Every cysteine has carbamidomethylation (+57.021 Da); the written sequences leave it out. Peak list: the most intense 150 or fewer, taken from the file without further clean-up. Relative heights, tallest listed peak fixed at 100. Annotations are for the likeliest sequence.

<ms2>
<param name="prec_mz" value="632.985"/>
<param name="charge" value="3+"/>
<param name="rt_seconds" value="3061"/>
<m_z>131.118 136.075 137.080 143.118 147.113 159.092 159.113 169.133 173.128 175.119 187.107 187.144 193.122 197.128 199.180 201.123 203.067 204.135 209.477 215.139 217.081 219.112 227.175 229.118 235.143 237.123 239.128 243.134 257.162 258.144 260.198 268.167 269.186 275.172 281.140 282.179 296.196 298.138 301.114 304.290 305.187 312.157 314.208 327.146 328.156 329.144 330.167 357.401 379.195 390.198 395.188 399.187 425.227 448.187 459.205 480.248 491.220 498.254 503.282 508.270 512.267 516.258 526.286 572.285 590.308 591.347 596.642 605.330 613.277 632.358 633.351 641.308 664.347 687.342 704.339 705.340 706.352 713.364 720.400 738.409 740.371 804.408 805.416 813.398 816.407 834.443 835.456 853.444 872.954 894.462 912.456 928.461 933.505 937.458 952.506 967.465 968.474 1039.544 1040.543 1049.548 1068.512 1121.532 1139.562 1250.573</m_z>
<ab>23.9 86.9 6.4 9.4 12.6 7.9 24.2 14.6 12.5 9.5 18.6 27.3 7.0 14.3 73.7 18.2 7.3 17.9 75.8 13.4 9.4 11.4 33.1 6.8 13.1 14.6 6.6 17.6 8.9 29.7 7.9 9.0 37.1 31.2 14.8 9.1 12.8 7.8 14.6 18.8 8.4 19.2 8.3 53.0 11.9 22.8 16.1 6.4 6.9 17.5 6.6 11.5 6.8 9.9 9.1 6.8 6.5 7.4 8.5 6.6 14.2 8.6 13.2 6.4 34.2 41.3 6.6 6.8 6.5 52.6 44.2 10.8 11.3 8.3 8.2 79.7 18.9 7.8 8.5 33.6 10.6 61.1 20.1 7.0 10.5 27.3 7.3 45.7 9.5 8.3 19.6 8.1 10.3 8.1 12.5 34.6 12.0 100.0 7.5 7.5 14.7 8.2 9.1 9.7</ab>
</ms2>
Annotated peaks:
147.113  y1+ +K
275.172  y2+ +Q
390.198  y3+ +D
503.282  y4+ +L
590.308  y5+ +S
705.340  y6+ +D
804.408  y7+ +V
967.465  y8+ +Y
1068.512  y9+ +T
1139.562  y10+ +A
187.107  b2+ +VS
516.258  b5+ +LSE
257.162  y2-H2O+
258.144  y2-NH3+
1121.532  y10-H2O+
1250.573  y11-H2O+
282.179  b3-H2O+
498.254  b5-H2O+
740.371  b7-H2O+
912.456  b9-H2O+
159.113  a2+
312.157  int. LSE-H2O
330.167  int. LSE
459.205  int. SELE
136.075  immonium Y
137.080  immonium Y 13C
805.416  y7+ 13C
968.474  y8+ 13C
Hits:
1. VSLSELEATYVDSLDQK - very strong
Elemental formula: C82H133N19O32; Calculated mass: 1895.9364 Da; Share of listed intensity explained: 32%; Cleavages seen: 12 of 16; Protein: Calcium-binding protein TgpCaBP (TGRH88_074190, A0A7J6K452); Position in protein: 133-149; Organism: Toxoplasma gondii; Measured neutral mass: 1895.933 Da; Order not fixed by the main ion series: V1-S2, L3-E5, L6-E7

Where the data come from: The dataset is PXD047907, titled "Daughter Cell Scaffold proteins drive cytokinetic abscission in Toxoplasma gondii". Source species: Toxoplasma gondii GT1. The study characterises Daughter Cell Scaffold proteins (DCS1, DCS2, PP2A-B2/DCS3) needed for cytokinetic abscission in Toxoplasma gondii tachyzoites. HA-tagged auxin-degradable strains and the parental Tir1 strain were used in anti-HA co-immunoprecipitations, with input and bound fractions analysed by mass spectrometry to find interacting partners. Sample conditions: material: tachyzoites. Digested with trypsin. The peptides were measured on Q Exactive.